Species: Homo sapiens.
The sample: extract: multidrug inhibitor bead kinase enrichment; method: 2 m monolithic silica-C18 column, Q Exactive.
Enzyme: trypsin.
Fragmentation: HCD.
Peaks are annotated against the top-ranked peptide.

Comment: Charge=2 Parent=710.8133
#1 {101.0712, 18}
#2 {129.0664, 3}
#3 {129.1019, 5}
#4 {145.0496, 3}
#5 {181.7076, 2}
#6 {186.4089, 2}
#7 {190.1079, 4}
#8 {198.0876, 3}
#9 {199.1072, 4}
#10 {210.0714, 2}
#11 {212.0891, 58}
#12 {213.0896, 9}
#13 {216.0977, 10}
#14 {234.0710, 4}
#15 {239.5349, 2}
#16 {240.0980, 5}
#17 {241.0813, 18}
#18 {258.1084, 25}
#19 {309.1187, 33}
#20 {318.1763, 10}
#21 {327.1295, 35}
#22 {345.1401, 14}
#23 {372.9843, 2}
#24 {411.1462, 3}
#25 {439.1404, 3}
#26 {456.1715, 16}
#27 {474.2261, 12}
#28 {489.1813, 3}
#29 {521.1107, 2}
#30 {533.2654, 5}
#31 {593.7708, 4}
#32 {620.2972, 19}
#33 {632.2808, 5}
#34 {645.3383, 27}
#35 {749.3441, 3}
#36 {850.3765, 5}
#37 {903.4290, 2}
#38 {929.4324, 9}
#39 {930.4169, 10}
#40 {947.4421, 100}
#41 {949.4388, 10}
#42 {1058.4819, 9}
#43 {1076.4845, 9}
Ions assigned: 318.1763 (y3 +NGK) | 533.2654 (y5 +SQ) | 620.2972 (y6 +S) | 749.3441 (y7 +E) | 850.3765 (y8 +T) | 947.4421 (y9 +P) | 474.2261 (y9++) | 1076.4845 (y10 +E) | 345.1401 (b3 +ESQ) | 129.1019 (y1-H2O) | 929.4324 (y9-H2O) | 930.4169 (y9-NH3) | 1058.4819 (y10-H2O) | 593.7708 (y11-H2O++) | 327.1295 (b3-H2O) | 456.1715 (b4-H2O) | 198.0876 (internal SQ-H2O) | 199.1072 (internal PT) | 216.0977 (internal SQ) | 240.0980 (internal QE-H2O) | 258.1084 (internal QE) | 101.0712 (Imm-Q)
Best candidate: ESQEPTESSQNGK - fairly high; else EQSEPTESSQNGK - very low
The order of two neighbouring residues is in doubt.
Mods: none; Formula: C55H89N17O27; Intensity explained: 62%; Organism: Homo sapiens; Measured neutral mass: 1419.612 Da; Order taken from the database: E1-Q3, S9-Q10, N11-K13